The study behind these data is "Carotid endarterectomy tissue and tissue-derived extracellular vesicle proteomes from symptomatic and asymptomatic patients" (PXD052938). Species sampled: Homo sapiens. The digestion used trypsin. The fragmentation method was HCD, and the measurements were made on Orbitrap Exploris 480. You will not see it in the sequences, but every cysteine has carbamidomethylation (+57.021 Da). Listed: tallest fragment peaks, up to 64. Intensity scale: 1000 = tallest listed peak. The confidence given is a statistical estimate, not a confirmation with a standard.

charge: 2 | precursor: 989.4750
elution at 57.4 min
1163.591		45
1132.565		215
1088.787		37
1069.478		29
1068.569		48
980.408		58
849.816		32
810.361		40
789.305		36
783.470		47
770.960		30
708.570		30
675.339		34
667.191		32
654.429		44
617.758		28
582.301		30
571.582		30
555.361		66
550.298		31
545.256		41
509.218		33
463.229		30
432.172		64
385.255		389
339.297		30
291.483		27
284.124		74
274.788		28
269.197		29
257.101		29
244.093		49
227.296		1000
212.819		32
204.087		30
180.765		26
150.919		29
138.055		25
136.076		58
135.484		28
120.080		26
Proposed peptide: STQDLSDVSM[Oxidation]DEVGIPLR
Certainty: 0.90
Not ruled out: none
PTMs: oxidation on M10
Elemental formula: C81H136N22O33S
Calculated monoisotopic mass: 1976.9361 Da
Error: -0.3 ppm
Share of listed intensity explained: 30%
Backbone bonds with an ion: 7 of 17
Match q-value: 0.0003
Protein match: Sorbin and SH3 domain-containing protein 1 (SORBS1, Q9BX66)
Species: Homo sapiens
Order not shown by the fragments: S1-D4, S6-V8, S9-D11, G14-I15, P16-R18
Fragment assignments: {"y3": 385.26, "b4": 432.17, "b5": 545.26, "y5": 555.36, "y6": 654.43, "y7": 783.47, "y10-CH4SO": 1068.57, "y10": 1132.57}